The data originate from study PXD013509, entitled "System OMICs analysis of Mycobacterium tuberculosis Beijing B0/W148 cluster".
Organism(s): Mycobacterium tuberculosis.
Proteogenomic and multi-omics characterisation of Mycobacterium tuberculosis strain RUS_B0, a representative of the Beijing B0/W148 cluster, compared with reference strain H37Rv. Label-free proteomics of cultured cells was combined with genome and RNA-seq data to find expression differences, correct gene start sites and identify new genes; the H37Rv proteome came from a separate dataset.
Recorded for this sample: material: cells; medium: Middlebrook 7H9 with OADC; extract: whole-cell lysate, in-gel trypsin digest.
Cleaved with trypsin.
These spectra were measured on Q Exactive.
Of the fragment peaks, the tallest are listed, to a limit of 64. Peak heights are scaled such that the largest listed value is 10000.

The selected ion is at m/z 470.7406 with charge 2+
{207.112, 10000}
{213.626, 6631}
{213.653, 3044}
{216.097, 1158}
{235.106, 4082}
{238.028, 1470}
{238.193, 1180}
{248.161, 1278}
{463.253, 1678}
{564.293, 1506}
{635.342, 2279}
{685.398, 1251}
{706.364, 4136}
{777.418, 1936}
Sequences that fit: {"YAAATSQTK": "very strong"}
PTMs: none | Elemental formula: C40H65N11O15 | Theoretical neutral mass: 939.4662 Da | Intensity explained: 67% | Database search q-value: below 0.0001 | Protein match: Superoxide dismutase [Fe] (sodB, P9WGE7) | Residues: 194-202 | Order not fixed by the main ion series: S6-Q7, T8-K9
Annotated peaks: 207.112 a2, 706.364 y7, 235.106 b2, 635.342 y6, 777.418 y8, 463.253 y4, 564.293 y5, 248.161 y2, 216.097 internal SQ